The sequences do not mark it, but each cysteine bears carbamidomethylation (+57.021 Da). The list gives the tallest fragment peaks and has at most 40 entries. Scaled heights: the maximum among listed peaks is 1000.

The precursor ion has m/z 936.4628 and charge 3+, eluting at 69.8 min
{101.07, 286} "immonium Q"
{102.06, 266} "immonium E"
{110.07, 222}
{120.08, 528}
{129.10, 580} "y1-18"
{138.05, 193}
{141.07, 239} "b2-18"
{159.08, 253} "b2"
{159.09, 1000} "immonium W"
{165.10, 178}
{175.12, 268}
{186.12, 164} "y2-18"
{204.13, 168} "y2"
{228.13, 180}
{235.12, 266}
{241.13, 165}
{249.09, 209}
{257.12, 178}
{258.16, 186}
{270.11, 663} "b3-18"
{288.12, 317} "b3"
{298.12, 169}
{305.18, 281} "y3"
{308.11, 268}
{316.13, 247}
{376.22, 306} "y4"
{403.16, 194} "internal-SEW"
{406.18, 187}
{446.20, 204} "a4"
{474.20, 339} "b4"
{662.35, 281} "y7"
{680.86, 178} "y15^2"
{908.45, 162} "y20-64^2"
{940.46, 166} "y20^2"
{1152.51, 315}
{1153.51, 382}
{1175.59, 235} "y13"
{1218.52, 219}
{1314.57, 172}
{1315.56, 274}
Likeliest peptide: ASEWVQQVSGLM(+15.99)DGKGGGKDVSAQATGK [90%]
Elemental formula: C117H191N35O43S | Monoisotopic mass: 2806.3556 Da | Cleavages seen: 10 of 27 | Organism: Homo sapiens | Measured neutral mass: 2806.367 Da

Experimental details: organism=Homo sapiens. Systematic proteome study of the inflammatory response of primary human endothelial cells and fibroblasts stimulated with interleukin 1-beta, with cells fractionated into secreted, cytoplasmic and nuclear proteins. This dataset holds the cytoplasmic fraction of stimulated umbilical vein endothelial cells only; unstimulated controls are in a separate dataset. The sample: strain: HUVEC (primary human umbilical vein endothelial cells); material: endothelial cells; treatment: interleukin 1-beta; extract: cytoplasmic fraction; method: Q Exactive, data-dependent acquisition, label-free. The sample was digested using trypsin. Fragmentation was done with HCD.